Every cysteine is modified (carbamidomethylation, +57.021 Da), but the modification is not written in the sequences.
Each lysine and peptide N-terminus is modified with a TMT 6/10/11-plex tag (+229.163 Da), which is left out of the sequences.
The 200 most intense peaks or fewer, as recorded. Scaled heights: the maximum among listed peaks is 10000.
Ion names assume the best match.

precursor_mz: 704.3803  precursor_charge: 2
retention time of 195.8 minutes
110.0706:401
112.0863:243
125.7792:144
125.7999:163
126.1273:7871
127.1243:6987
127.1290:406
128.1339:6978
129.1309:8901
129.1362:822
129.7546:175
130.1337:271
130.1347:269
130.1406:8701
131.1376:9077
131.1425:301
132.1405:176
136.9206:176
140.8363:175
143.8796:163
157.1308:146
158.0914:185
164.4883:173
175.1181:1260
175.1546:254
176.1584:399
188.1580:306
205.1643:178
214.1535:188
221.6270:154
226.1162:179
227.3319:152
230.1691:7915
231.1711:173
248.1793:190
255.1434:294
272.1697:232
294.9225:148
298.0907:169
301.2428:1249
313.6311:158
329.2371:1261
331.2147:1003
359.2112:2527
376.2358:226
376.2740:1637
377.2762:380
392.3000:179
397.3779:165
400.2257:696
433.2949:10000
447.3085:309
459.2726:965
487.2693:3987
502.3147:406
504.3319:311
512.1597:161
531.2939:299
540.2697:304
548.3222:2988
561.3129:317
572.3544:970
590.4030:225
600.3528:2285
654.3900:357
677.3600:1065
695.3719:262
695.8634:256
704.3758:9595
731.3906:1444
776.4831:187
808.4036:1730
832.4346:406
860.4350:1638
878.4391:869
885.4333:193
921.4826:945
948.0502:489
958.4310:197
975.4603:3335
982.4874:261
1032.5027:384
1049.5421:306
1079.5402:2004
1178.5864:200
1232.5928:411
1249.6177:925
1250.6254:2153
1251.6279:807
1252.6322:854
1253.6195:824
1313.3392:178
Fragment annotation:
376.27  y1
433.29  y2
548.32  y3
677.36  y4
808.40  y5
921.48  y6
1049.54  y7
359.21  b1
487.27  b2
600.35  b3
731.39  b4
860.44  b5
975.46  b6
531.29  y3-NH3
958.43  b6-NH3
331.21  a1
459.27  a2
572.35  a3
832.43  a5
695.37  parent-H2O++
695.86  parent-NH3++
704.38  parent++
230.17  tag ion
126.13  tag reporter
127.12  tag reporter
127.13  tag reporter
128.13  tag reporter
129.13  tag reporter
129.14  tag reporter
130.13  tag reporter
130.13  tag reporter
130.14  tag reporter
131.14  tag reporter
131.14  tag reporter
132.14  tag reporter 13C
231.17  tag ion 13C
377.28  y1 13C
First choice: EQIMEN[Deamidated]GK (secure, 99%)
Molecular formula: C54[13C]8H104N12[15N]2O20S
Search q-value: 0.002

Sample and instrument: The sample analysed here came from Chlamydomonas reinhardtii. The peptides result from digestion with trypsin. Fragmentation by HCD.